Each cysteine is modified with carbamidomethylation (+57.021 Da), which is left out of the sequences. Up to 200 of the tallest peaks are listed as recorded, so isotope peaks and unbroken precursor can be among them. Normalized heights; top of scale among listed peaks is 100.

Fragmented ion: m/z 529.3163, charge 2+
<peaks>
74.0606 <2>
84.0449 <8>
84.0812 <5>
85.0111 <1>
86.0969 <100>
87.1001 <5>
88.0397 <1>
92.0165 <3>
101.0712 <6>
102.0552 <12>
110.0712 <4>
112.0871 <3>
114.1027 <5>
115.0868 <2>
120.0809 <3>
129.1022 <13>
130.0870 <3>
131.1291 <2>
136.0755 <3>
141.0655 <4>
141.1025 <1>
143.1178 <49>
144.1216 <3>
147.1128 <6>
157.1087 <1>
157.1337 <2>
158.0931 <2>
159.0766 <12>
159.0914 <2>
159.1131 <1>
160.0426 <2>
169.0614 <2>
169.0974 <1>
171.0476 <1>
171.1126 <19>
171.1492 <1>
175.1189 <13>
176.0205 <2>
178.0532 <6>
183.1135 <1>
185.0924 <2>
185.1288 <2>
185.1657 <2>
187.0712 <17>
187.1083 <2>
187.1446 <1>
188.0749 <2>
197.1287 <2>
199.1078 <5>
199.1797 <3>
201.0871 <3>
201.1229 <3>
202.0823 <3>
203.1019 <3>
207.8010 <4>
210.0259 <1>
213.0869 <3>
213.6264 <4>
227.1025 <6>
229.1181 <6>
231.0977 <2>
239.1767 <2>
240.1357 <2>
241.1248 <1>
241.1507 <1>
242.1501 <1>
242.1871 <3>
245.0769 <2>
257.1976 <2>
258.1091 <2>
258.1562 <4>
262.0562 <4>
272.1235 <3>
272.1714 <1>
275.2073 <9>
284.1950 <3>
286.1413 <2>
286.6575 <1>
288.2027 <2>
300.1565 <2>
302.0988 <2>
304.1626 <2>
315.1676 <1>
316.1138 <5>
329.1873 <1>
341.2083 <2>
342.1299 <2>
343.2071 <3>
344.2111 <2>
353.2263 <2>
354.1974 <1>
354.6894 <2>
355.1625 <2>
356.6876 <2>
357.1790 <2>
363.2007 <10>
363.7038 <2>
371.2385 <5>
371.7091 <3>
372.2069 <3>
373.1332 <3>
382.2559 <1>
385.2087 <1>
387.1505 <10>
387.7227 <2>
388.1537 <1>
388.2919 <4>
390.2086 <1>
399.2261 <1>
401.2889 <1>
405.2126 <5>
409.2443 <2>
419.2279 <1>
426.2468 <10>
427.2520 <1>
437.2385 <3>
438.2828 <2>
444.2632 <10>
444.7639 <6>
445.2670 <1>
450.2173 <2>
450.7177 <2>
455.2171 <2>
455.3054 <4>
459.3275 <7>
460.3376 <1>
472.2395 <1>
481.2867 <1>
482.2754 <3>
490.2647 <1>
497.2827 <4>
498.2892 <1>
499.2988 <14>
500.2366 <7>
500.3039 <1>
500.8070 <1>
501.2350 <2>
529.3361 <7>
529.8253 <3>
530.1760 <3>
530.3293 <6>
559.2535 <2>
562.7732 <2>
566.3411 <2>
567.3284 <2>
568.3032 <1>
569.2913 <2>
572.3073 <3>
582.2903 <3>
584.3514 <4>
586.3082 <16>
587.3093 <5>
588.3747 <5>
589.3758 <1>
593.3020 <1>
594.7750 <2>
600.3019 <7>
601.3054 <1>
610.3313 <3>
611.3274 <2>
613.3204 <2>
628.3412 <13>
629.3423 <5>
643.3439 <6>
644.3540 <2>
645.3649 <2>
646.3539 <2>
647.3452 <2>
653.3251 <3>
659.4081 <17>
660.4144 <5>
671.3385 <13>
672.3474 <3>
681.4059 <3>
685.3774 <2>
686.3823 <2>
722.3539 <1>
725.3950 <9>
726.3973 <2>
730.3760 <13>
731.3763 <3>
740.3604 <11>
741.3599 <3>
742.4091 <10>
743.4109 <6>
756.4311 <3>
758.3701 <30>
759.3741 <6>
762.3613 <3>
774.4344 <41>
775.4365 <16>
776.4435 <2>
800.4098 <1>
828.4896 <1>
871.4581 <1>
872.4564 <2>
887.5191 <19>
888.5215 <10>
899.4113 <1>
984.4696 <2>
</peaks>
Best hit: GLIDAEALKK
Certainty: secure, 99%
Modified residues: none
Theoretical neutral mass: 1056.6179 Da
Error: +0.1 ppm
Intensity explained: 43%
Cleavages seen: 8 of 9
Source protein: D-3-phosphoglycerate dehydrogenase (RAM_08605, A0A9R0U723)
Protein positions: 214-223
Species: Amycolatopsis mediterranei
Measured neutral mass: 1056.618 Da
Stretches of unproven order: G1-L2
Interpreted peaks:
147.1128 y1 +K
275.2073 y2 +K
388.2919 y3 +L
459.3275 y4 +A
588.3747 y5 +E
659.4081 y6 +A
774.4344 y7 +D
387.7227 y7²⁺
887.5191 y8 +I
444.2632 y8²⁺
171.1126 b2 +GL
284.1950 b3 +I
399.2261 b4 +D
129.1022 y1-H2O
130.0870 y1-NH3
257.1976 y2-H2O
756.4311 y7-H2O
143.1178 a2
272.1235 int. AEA
300.1565 int. IDA
316.1138 int. DAE
385.2087 int. AEAL
387.1505 int. DAEA
84.0449 immonium E-H2O
84.0812 immonium K-NH3
86.0969 immonium L/I
88.0397 immonium D
102.0552 immonium E
87.1001 immonium L/I+i
144.1216 a2+i
388.1537 int. DAEA+i
444.7639 y8²⁺+i
445.2670 y8²⁺+2i
589.3758 y5+i
660.4144 y6+i
775.4365 y7+i
776.4435 y7+2i
888.5215 y8+i

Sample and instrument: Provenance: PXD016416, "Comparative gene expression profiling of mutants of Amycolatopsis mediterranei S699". Sample species: Amycolatopsis mediterranei S699. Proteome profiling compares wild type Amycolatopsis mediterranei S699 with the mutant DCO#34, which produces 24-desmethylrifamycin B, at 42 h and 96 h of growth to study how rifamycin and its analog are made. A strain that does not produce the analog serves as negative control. Sample details: material: cells. The enzyme used for digestion was trypsin. Spectrometer: Q Exactive.